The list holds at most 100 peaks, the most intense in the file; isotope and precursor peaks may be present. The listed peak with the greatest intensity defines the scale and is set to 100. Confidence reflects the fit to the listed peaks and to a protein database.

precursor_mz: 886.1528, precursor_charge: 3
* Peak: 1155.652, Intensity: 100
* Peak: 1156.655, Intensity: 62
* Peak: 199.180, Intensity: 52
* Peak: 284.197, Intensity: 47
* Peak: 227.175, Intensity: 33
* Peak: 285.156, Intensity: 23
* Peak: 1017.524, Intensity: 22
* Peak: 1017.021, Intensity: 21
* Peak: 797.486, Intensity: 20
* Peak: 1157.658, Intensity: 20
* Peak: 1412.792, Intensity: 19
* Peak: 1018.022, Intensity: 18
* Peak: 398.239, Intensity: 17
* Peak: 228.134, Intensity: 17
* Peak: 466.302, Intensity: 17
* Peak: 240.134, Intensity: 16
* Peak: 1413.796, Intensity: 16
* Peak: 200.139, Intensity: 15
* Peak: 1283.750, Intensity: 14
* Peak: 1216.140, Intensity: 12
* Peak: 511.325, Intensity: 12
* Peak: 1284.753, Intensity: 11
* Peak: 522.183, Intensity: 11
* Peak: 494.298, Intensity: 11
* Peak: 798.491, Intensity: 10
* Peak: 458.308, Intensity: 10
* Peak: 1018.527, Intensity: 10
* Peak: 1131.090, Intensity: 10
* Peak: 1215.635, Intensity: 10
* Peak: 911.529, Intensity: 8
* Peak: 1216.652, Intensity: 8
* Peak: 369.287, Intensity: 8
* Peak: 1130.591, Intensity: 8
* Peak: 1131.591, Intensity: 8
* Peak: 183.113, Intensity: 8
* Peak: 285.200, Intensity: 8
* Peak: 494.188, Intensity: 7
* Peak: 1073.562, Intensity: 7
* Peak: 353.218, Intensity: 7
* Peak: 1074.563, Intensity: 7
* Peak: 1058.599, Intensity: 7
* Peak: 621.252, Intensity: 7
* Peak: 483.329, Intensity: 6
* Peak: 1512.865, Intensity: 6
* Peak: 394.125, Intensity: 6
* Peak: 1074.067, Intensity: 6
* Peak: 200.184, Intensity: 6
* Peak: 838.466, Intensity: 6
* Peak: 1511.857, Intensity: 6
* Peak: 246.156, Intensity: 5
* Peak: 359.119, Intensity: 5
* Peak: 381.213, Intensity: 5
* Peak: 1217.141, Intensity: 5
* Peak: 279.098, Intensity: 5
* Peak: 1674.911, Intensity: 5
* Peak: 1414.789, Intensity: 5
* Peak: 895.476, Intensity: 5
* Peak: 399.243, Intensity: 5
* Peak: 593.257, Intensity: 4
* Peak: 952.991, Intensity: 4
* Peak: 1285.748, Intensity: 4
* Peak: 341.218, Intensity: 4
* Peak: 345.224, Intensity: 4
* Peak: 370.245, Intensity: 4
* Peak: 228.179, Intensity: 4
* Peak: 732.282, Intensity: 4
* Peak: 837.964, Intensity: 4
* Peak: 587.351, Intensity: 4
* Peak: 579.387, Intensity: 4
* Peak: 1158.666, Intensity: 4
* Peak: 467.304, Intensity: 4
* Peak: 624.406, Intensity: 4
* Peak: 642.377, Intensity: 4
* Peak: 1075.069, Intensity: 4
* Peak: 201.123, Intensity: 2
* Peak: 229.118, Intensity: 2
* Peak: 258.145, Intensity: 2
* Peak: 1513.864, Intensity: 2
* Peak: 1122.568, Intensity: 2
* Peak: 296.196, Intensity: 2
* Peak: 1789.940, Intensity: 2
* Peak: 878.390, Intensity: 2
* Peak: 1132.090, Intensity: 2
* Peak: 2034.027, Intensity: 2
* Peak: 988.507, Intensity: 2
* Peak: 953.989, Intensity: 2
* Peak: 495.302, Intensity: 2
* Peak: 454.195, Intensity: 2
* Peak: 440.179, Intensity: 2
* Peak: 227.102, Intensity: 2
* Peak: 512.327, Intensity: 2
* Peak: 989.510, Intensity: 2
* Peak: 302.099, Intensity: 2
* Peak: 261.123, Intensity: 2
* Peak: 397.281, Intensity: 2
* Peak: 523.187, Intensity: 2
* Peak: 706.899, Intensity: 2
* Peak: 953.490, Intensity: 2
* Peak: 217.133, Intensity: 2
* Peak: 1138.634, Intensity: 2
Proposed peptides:
* ILGLNIGADDYVEKPFNPLELVAR (very strong)
Elemental formula: C122H194N30O36
Mass error: +3.5 ppm
Bond coverage: 20 of 23
Neutral mass: 2655.437 Da
Ions assigned: a(2) 199.180, internal LN-CO 200.139, a(2) M+1 200.184, internal VE-CO 201.123, b(2) 227.175, internal LN 228.134, b(2) M+1 228.179, internal VE 229.118, internal EK-H2O 240.134, y(2) 246.156, internal EK 258.145, internal DY 279.098, b(3) 284.197, internal GLN 285.156, b(3) M+1 285.200, internal ADD 302.099, internal LNI 341.218, y(3) 345.224, internal GADD 359.119, a(4) 369.287, internal DDY 394.125, b(4) 397.281, internal LGLN 398.239, internal LGLN M+1 399.243, y(4) 458.308, a(5) 483.329, b(5)-NH3 494.298, b(5)-NH3 M+1 495.302, b(5) 511.325, b(5) M+1 512.327, y(5) 587.351, b(6) 624.406, y(11)++ 642.377, y(12)++ 706.899, y(7) 797.486, y(7) M+1 798.491, y(14)++ 837.964, y(14)++ M+1 838.466, y(15)++ 895.476, y(8) 911.529, y(16)++ 952.991, y(16)++ M+1 953.490, y(16)++ M+2 953.989, y(17)++ 988.507, y(18)++ 1017.021, y(18)++ M+1 1017.524, y(18)++ M+2 1018.022, y(18)++ M+3 1018.527, y(9) 1058.599, y(19)++ 1073.562, y(19)++ M+1 1074.067, y(19)++ M+2 1074.563, y(19)++ M+3 1075.069, y(20)++ 1130.591, y(20)++ M+1 1131.090, y(20)++ M+2 1131.591, y(20)++ M+3 1132.090, y(10)-NH3 1138.634, y(10) 1155.652, y(10) M+1 1156.655, y(10) M+2 1157.658, y(10) M+3 1158.666, y(22)++ 1215.635, y(22)++ M+1 1216.140, y(11) 1283.750, y(11) M+1 1284.753, y(11) M+2 1285.748, y(12) 1412.792, y(12) M+1 1413.796, y(12) M+2 1414.789, y(13) 1511.857, y(13) M+1 1512.865, y(13) M+2 1513.864, y(14) 1674.911, y(15) 1789.940

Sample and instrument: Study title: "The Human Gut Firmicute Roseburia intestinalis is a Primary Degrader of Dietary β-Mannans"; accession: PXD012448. Species sampled: Roseburia intestinalis L1-82. Digestion of the proteins employed trypsin. Spectra were recorded on Q Exactive using HCD fragmentation.